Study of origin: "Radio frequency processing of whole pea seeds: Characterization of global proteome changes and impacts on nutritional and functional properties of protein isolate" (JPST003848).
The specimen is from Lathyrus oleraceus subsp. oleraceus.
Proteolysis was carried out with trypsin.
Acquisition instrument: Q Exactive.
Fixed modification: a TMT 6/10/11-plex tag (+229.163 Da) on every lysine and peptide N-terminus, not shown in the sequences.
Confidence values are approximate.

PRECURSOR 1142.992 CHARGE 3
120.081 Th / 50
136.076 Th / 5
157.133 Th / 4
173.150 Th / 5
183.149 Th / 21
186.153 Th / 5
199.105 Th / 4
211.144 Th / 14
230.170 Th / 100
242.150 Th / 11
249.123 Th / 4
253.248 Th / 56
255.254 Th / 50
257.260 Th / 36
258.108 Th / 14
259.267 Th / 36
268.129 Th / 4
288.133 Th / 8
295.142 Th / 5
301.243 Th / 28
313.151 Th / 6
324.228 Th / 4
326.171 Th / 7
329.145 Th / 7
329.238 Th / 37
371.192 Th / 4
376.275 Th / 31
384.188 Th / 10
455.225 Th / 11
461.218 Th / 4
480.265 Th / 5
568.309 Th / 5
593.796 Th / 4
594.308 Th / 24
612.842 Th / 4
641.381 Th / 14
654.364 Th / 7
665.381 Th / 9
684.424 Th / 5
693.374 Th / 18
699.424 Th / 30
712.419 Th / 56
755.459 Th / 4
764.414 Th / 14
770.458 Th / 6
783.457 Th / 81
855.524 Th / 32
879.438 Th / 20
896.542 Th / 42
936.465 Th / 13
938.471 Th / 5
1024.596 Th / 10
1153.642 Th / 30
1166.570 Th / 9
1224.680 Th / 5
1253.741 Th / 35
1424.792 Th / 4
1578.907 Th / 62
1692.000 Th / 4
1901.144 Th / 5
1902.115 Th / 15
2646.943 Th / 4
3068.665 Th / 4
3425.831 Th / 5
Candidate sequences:
1. VPTNAALQEALSTPILPLDVLADRPPEK, 0.99
Modified residues: only the fixed ones | Elemental formula: C149[13C]8H262N36[15N]2O46 | Monoisotopic mass: 3425.9540 Da | From protein: Translocon-associated protein subunit beta (KIW84_033159, A0A9D4XV76) | Protein's organism: Pisum sativum | Measured neutral mass: 3425.954 Da
Ions assigned: 376.275 is y1, 699.424 is y4, 855.524 is y5, 1253.741 is y9, 1578.907 is y12, 1692.000 is y13, 1902.115 is y15, 329.238 is b1, 641.381 is b4, 712.419 is b5, 783.457 is b6, 896.542 is b7, 1024.596 is b8, 1153.642 is b9, 1224.680 is b10, 1424.792 is b12, 301.243 is a1, 684.424 is a5, 755.459 is a6, 183.149 is int. PI-28, 211.144 is int. PI, 242.150 is int. LQ, 258.108 is int. QE, 295.142 is int. PTN-18, 313.151 is int. PTN, 324.228 is int. PIL, 326.171 is int. PLD, 329.145 is int. QEA, 371.192 is int. LQE, 384.188 is int. PTNA, 455.225 is int. PTNAA, 568.309 is int. PTNAAL, 230.170 is cleaved tag